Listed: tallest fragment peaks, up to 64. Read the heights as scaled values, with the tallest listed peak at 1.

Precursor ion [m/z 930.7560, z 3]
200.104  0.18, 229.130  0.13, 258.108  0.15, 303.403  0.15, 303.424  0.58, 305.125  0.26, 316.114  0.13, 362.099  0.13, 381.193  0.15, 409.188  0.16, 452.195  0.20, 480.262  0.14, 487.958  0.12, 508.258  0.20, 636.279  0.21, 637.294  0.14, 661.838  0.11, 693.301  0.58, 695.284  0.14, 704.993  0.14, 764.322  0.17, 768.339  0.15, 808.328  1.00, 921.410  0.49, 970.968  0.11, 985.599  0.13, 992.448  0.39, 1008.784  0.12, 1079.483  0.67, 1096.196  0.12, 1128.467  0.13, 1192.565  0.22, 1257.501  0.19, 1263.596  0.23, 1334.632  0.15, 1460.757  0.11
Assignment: GFGFVEMSSDAEAQAAISALN[Deamidated]GSEMGGR
ID confidence: very strong, 99%
Modified residues: deamidation on N21
Molecular formula: C116H180N32O44S2
Backbone bonds with an ion: 15 of 27
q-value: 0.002
Taxon: Candidatus Nitrospira
Measured neutral mass: 2789.246 Da
Residues whose order the peaks leave open: G1-F4, S8-A11, A13-Q14, S23-R28
Annotation:
- y8, 808.33
- y11, 1079.48
- y7, 693.30
- y9, 921.41
- y10, 992.45
- y13, 1263.60
- y12, 1192.57
- y6, 636.28
- b5, 508.26
- b12, 1257.50
- int AQ, 200.10
- b4, 409.19
- b7, 768.34
- y14, 1334.63
- a4, 381.19
- a5, 480.26
- b6, 637.29
- int DAE, 316.11
- b11, 1128.47

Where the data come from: Material from Candidatus Nitrospira inopinata was analysed. Proteomics of the comammox bacterium Nitrospira inopinata grown on guanidine or ammonium as sole substrate. The design compares protein expression between the two substrate treatments, with replicate cultures. Protein cleavage by trypsin. MS instrument: Q Exactive HF | fragmentation: HCD.